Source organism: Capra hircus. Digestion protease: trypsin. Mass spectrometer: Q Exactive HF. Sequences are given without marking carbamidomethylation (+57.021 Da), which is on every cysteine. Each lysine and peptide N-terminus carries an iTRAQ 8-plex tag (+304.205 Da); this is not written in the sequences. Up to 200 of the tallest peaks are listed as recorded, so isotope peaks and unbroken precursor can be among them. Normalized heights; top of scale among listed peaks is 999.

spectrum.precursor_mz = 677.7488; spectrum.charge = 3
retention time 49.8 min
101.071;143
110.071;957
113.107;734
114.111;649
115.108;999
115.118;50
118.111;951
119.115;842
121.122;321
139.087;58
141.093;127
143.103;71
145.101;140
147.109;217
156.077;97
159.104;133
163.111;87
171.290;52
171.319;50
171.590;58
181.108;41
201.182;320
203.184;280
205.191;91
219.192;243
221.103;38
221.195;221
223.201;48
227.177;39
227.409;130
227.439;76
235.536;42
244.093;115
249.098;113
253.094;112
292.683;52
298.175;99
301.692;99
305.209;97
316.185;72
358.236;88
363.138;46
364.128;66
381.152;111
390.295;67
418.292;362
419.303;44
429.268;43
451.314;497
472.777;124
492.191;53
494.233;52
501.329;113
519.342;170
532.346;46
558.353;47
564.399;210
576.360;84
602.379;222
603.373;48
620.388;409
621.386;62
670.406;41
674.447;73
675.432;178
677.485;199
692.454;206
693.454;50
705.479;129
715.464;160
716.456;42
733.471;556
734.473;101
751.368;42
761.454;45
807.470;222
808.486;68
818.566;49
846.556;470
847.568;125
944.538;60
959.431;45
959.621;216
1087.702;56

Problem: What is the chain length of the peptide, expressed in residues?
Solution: Number of residues: 12.

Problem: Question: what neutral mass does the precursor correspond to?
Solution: The calculation (m/z − 1.00728) × 3 returns 2030.225 Da.

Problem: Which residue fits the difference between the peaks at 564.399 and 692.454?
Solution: The match is glutamine (Q): gap 128.055, residue mass 128.059.

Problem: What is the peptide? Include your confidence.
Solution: LTTLLLQHN(deam)QIK 99%

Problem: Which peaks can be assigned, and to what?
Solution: 115.108 (tag reporter) | 110.071 (imm(H)) | 118.111 (tag reporter) | 119.115 (tag reporter) | 113.107 (tag reporter) | 114.111 (tag reporter) | 733.471 (b(4)) | 451.314 (y(1)) | 846.556 (b(5)) | 620.388 (b(3)) | 418.292 (b(1)) | 121.122 (tag reporter) | 602.379 (b(3)-H2O) | 807.470 (y(11)(2+)) | 959.621 (b(6)) | 564.399 (y(2)) | 692.454 (y(3)) | 675.432 (y(3)-NH3) | 519.342 (b(2)) | 715.464 (b(4)-H2O) | 101.071 (imm(Q)) | 705.479 (a(4)) | 472.777 (y(5)(2+)) | 244.093 (int. N(deam)Q) | 501.329 (b(2)-H2O) | 253.094 (int. HN(deam)) | 381.152 (int. QHN(deam)) | 734.473 (b(4) iso1) | 298.175 (int. TTL-H2O) | 305.209 (whole tag) | 674.447 (y(3)-H2O) | 316.185 (int. TTL) | 390.295 (a(1)) | 621.386 (b(3) iso1) | 944.538 (y(5)) | 1087.702 (b(7)) | 494.233 (int. LQHN(deam)) | 693.454 (y(3) iso1) | 115.118 (tag reporter) | 429.268 (int. TTLL) | 670.406 (b(9)(2+))